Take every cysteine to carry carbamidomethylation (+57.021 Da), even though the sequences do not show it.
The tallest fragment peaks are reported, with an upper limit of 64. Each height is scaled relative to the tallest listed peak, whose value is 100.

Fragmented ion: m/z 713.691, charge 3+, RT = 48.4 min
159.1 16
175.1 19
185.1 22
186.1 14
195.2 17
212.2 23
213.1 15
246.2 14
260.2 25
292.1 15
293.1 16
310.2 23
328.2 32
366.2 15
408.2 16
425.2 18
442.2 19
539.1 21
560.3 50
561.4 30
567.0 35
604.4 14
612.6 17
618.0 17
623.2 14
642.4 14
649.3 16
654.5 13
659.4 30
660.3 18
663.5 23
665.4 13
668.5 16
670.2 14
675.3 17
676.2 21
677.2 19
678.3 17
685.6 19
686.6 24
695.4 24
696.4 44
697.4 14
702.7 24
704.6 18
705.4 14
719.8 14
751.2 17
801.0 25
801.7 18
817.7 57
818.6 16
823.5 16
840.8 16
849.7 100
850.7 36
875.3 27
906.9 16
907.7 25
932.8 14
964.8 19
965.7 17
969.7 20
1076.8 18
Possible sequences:
#1 NPDDPTEM[Oxidation]FPRPPQQILK (confidence 99%)
PTMs: oxidation on M8; Calculated monoisotopic mass: 2138.0466 Da; Matched intensity: 29%; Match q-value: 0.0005; Taxon: Trypanosoma brucei; Observed mass: 2138.051 Da; Order not shown by the fragments: N1-P2, T6-M8, P10-R11, P12-I16, L17-K18
Assigned peaks: b2-NH3 (195.2); b2 (212.2); y2 (260.2); b3-NH3 (310.2); b4-NH3 (425.2); b4 (442.2); y9^2 or b5 (539.1); y14^3 (567.0); y10^2 (612.6); b6-NH3 (623.2); y13^2 (801.0); y7 (823.5); y14^2 (849.7); y15^2 (906.9); y16^2 (964.8); y9 (1076.8)

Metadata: The biological material was derived from Trypanosoma brucei. Biotin labelling (100 µM, 20 min), mitochondrial isolation, streptavidin bead pulldown, SDS-aided on-bead precipitation and trypsin digestion; nano-LC on a 65 cm CSH C18 column, Orbitrap Fusion Lumos, DDA with HCD and ion trap MS2. Sample details: strain: procyclic form 29-13; material: mitochondrial extract; extract: streptavidin pulldown of biotinylated proteins; genotype: RESC6-TurboID, RESC14 RNAi. Proteolytic enzyme: trypsin. Acquisition details: instrument Orbitrap Fusion Lumos, fragmentation HCD. The fragment scans are low resolution (about ±0.5 m/z).